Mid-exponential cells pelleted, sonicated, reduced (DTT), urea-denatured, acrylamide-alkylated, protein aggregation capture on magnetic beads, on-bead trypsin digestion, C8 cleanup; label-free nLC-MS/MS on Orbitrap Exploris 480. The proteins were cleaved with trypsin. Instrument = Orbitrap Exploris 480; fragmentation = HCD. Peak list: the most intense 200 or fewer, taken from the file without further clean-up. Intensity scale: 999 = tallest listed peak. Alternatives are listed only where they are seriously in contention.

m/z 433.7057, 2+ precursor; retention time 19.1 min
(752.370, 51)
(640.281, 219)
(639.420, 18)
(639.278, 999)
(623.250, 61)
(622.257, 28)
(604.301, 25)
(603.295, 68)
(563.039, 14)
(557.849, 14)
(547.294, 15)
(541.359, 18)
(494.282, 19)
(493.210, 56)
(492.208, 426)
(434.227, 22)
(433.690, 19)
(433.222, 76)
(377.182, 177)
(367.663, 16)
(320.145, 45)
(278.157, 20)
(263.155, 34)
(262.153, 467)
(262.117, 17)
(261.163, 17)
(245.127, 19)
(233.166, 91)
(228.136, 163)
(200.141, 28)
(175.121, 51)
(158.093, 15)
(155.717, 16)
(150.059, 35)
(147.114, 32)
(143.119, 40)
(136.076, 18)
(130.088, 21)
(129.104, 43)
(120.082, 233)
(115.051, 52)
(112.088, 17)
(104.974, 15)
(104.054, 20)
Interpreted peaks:
112.09 immonium R-NH3
115.05 b2
120.08 immonium F
158.09 y1-NH3
175.12 y1
200.14 a3
228.14 b3
233.17 LF-CO internal
245.13 y2-NH3
261.16 LF internal
262.15 y2
263.16 y2 M+1
320.15 y5^2
377.18 y3
492.21 y4
493.21 y4 M+1
622.26 y5-NH3
639.28 y5
640.28 y5 M+1
752.37 y6
Peptide call: GGLFDDSR, probability 0.99
Formula: C36H55N11O14 | Theoretical neutral mass: 865.3930 Da | Error: +4.4 ppm | Matched intensity: 83% | Protein: NAD(P)-dependent oxidoreductase (C3Y92_02670, A0A4P6HK35) | Precursor neutral mass: 865.397 Da